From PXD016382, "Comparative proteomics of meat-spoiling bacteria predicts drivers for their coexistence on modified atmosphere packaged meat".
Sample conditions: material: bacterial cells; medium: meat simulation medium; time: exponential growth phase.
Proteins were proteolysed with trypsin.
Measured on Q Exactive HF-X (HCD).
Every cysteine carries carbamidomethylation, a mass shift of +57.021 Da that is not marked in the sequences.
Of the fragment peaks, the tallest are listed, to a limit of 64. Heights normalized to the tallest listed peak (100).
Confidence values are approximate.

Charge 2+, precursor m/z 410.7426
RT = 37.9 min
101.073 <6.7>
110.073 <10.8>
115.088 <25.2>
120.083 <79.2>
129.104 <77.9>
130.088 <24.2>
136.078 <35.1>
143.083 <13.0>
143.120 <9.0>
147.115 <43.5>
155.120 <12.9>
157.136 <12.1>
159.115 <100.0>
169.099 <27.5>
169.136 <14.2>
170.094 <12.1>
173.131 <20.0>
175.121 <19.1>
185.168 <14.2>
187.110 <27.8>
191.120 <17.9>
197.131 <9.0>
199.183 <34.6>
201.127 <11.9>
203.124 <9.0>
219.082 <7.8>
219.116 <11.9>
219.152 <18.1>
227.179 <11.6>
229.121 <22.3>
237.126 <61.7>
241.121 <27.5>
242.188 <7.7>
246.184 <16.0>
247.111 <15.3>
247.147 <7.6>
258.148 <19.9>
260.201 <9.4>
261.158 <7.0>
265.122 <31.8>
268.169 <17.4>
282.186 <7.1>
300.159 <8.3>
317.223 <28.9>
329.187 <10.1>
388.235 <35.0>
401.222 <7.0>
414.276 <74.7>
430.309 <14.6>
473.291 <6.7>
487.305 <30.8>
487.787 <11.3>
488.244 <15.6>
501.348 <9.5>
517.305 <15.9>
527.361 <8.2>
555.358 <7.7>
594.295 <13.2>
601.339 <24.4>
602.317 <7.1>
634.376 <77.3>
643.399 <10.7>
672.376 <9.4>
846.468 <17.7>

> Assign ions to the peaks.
{"immonium F": 120.083, "a2": 159.115, "b2-H2O": 169.099, "y1": 175.121, "b2": 187.110, "y3": 388.235, "y4": 487.305, "y5": 634.376}

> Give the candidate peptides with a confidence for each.
SVFVVNR
Reliability: high, 95%

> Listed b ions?
b2.

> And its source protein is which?
Thiol peroxidase (tpx, A0AAW8R965, Carnobacterium divergens), residues 127 to 133 (not unique: other genes encoding it, 1).

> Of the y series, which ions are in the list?
y1, y3, y4 and y5.

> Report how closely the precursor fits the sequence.
The error is +12.6 ppm relative to the theoretical m/z of 410.7374.